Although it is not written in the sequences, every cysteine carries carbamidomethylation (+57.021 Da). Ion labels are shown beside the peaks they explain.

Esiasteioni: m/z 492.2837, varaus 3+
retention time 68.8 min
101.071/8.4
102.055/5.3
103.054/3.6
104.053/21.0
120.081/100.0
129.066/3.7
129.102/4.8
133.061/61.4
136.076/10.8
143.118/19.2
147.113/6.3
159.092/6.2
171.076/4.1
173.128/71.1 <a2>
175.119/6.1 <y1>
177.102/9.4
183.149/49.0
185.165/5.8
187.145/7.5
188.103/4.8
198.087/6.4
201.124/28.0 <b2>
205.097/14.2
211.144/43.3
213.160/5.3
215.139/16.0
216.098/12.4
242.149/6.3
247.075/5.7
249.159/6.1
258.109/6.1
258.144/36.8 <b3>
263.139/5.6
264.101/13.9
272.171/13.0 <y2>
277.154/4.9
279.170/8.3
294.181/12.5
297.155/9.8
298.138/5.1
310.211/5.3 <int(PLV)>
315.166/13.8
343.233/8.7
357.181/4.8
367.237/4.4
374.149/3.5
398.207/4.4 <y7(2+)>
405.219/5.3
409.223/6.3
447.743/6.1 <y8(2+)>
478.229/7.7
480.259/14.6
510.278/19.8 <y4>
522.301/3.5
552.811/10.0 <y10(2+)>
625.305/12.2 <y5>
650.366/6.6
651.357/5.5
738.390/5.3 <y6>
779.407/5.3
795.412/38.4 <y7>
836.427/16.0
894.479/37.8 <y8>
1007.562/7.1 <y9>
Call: SLGIPLVGLDTHPR - firm, 99%
Modifications: none; Theoretical neutral mass: 1473.8304 Da; Error: -0.7 ppm; Residues the ladder does not order: S1-L2, T11-H12

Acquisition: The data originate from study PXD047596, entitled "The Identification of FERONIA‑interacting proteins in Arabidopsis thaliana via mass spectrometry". Sampled organism(s): Arabidopsis thaliana. The peptides result from digestion with trypsin. These are HCD spectra acquired on Q Exactive HF-X.